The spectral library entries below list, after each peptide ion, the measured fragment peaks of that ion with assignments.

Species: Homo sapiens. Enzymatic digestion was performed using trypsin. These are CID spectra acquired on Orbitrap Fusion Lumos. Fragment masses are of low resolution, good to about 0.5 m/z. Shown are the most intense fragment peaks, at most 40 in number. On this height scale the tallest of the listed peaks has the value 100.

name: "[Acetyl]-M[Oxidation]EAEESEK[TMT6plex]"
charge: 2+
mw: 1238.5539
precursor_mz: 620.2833
mz: [881.48,864.31,850.40,846.30,807.98,807.30,766.43,735.28,721.38,648.18,611.64,603.26,602.28,599.49,598.66,594.29,592.38,590.19,588.93,588.16,584.40,580.42,577.28,576.36,571.31,556.23,537.80,531.24,528.88,525.74,519.96,505.34,502.29,474.26,473.24,471.18,447.19,390.07,376.37,323.21]
ab: [9,19,10,19,14,27,10,13,11,23,100,35,69,10,58,9,30,9,20,25,10,12,24,10,8,22,13,9,16,8,10,30,14,9,17,9,12,10,52,8]
ann: [null,"b7","y5","b7-H2O",null,null,null,"b6","y4","b5","precursor-H2O++",null,null,null,null,null,"y3",null,null,null,null,null,null,null,null,null,null,null,null,"y7++",null,"y2",null,null,null,null,null,"b3","y1",null]
Probability: 0.99

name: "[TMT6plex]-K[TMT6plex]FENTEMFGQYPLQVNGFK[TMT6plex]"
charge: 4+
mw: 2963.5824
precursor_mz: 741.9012
mz: [1155.58,1086.71,1022.79,925.34,918.67,917.74,905.56,864.01,836.09,816.47,814.91,793.62,791.53,775.56,772.10,757.98,730.47,725.09,724.20,721.42,720.74,714.56,711.40,710.35,706.34,695.44,694.41,685.18,681.83,677.37,676.58,669.67,662.57,612.22,580.33,566.43,557.87,523.38,376.28,339.25]
ab: [6,10,10,6,13,100,6,8,25,8,28,11,7,10,9,60,6,8,13,7,7,14,10,10,7,9,26,6,6,7,7,7,8,17,9,20,13,9,13,10]
ann: [null,"b14++","b13++",null,null,"b11++",null,null,"b10++",null,null,"y5",null,"y5-H2O","b9++",null,null,null,null,null,null,null,null,null,null,"y4 isotope","y4",null,null,null,null,null,null,null,"y3","y8++",null,"y2","y1",null]
Probability: 0.99

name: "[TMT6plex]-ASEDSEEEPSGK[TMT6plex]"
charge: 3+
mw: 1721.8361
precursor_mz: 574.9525
mz: [1107.53,1106.51,977.47,888.52,887.49,848.45,804.40,801.48,800.44,746.37,688.45,645.78,618.40,617.42,602.25,566.92,565.99,558.11,557.25,555.18,553.81,544.78,542.88,535.75,530.44,526.16,520.42,508.86,499.65,489.29,444.55,433.28,401.20,376.26,373.58,348.18,309.37,300.40,261.17,259.01]
ab: [18,69,9,10,8,16,8,25,11,5,7,12,8,70,6,7,49,12,19,6,89,10,5,7,6,6,21,8,10,18,16,15,12,8,7,8,100,9,7,6]
ann: ["b8 isotope","b8","b7",null,null,"b6",null,null,null,"y5",null,"b10++","y4 isotope","y4","b9++",null,null,null,null,null,"b8++","b8-H2O++",null,null,null,null,"y3",null,null,"a3 or b7++",null,"y2",null,"y1",null,null,"y4++",null,null,null]
Probability: 0.99